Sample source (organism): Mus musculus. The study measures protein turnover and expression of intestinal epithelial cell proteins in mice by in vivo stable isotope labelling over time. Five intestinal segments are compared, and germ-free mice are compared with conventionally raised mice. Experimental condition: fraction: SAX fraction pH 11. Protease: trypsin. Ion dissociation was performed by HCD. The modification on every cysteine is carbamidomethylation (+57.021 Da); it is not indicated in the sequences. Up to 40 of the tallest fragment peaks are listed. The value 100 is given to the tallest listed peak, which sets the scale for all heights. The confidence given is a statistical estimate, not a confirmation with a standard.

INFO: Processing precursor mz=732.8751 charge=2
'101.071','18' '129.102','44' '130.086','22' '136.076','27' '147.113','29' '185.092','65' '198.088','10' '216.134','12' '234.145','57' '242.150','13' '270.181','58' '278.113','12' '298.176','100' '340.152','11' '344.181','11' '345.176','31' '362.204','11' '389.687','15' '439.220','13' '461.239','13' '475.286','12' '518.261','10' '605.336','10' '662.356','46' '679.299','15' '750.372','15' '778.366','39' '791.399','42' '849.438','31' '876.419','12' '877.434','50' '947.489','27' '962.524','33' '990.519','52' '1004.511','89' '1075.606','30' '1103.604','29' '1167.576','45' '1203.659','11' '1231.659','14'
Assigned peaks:
147.113	y1+ +K
234.145	y2+ +S
605.336	y6+
662.356	y7+ +G
791.399	y8+ +E
947.489	y10+ +GV
1004.511	y11+ +G
1167.576	y12+ +Y
185.092	b2+ +[+42.0106]-AA
298.176	b3+ +L
461.239	b4+ +Y
518.261	b5+ +G
129.102	y1-H2O+
130.086	y1-NH3+
216.134	y2-H2O+
270.181	a3+
278.113	internal YGG
136.076	immonium Y
Best match: [+42.0106]-AALYGGVEGGGTRSK
Conf.: near certain
Molecular formula: C62H101N19O22; Share of listed intensity explained: 60%; Cleavages seen: 9 of 14; Protein: N-acetyl-D-glucosamine kinase (Nagk, Q9QZ08); Taxon: Mus musculus; Neutral mass: 1463.736 Da; Order taken from the database: A1-A2, G6-V7, G10-R13